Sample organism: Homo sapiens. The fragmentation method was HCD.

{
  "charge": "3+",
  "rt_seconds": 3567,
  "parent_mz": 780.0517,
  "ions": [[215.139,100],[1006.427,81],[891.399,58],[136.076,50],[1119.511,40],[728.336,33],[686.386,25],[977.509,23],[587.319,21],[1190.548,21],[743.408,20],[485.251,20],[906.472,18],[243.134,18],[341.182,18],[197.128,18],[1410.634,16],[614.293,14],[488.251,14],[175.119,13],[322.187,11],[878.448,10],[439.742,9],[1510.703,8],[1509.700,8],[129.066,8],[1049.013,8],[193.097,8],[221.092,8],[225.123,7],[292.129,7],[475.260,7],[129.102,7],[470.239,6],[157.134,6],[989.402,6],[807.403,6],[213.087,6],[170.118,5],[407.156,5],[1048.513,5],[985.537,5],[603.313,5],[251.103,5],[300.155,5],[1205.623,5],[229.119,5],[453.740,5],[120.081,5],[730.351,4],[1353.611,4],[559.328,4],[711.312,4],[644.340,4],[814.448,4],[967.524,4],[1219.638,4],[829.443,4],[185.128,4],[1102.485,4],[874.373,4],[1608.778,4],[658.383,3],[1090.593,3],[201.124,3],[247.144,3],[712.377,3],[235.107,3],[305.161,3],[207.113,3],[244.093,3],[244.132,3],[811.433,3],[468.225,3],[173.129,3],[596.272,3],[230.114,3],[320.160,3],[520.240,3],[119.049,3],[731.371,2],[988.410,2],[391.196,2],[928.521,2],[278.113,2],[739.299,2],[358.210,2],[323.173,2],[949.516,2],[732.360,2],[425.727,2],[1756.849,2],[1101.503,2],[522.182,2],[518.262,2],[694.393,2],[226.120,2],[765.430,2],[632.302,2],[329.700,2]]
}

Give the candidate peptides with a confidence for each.
EIPDKFVVGYALDYNEYFR, probability 99%

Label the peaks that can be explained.
ion	m/z
a2	215.139
y7	1006.427
y6	891.399
imm. Y	136.076
y8	1119.511
y5	728.336
int. PDKFVV	686.386
int. PDKFV	587.319
y9	1190.548
y3	485.251
b2	243.134
int. PDK	341.182
y11	1410.634
y4	614.293
int. PDKF	488.251
y1	175.119
y2	322.187
y12 iso1	1510.703
y12	1509.700
y17++ iso1	1049.013
int. GY-CO	193.097
int. GY	221.092
b2-H2O	225.123
int. GYA	292.129
int. AL-CO	157.134
y7-NH3	989.402
int. PD	213.087
int. YNE	407.156
y17++	1048.513
b9	985.537
int. ALD	300.155
int. LD	229.119
imm. F	120.081
y10	1353.611
y5-NH3	711.312
b9-H2O	967.524
b11	1219.638
b7	829.443
int. AL	185.128
y8-NH3	1102.485
y6-NH3	874.373
y13	1608.778
int. LD-CO	201.124
int. FV	247.144
int. YA	235.107
y2-NH3	305.161
int. YA-CO	207.113
int. NE	244.093
b7-H2O	811.433
y3-NH3	468.225
int. VGY	320.160
y7-H2O	988.410
int. DKF	391.196
b8	928.521
int. YN	278.113
y8-H2O	1101.503
int. DYNE	522.182

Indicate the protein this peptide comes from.
Hypoxanthine-guanine phosphoribosyltransferase (HPRT1, P00492), residues 182 to 200.

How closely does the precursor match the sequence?
Error +0.7 ppm vs. calculated m/z 780.0512.

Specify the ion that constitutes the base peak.
m/z 215.139, ion a2, the first 2 residues (EI), charge 1+, minus CO.

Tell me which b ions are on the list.
b2, b7, b8, b9 and b11.